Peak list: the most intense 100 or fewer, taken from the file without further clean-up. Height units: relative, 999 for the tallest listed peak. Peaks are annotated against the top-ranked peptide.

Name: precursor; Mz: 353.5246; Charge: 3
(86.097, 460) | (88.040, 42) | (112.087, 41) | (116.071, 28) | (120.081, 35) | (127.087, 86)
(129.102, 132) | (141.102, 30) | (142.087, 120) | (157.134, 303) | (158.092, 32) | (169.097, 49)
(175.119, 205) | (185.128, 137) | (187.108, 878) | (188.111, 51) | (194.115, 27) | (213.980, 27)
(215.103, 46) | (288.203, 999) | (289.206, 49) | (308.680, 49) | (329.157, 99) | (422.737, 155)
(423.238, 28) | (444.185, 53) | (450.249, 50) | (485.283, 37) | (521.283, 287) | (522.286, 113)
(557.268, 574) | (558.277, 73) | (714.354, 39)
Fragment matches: 288.203 y2; 187.108 a2; 86.097 imm. L/I; 175.119 y1; 422.737 y7²⁺; 329.157 DRG internal; 444.185 DRGD internal; 188.111 a2 13C; 308.680 y5²⁺; 289.206 y2 13C; 215.103 b2; 88.040 a1; 112.087 imm. R-NH3; 714.354 y6-NH3; 158.092 y1-NH3; 423.238 y7²⁺ 13C
ID: DVLDRGDIR
Chance of being right: 99%
Modifications: none; Chemical formula: C43H75N15O16; Calculated mass: 1057.5516 Da; Explained intensity: 60%; Bond coverage: 4 of 8; Residues whose order the peaks leave open: D1-V2, L3-D4, R5-D7

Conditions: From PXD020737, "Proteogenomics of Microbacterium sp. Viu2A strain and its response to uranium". The analysed material came from Microbacterium sp. Recorded for this sample: strain: Viu2A. The protease used was trypsin. Instrument = Q Exactive HF.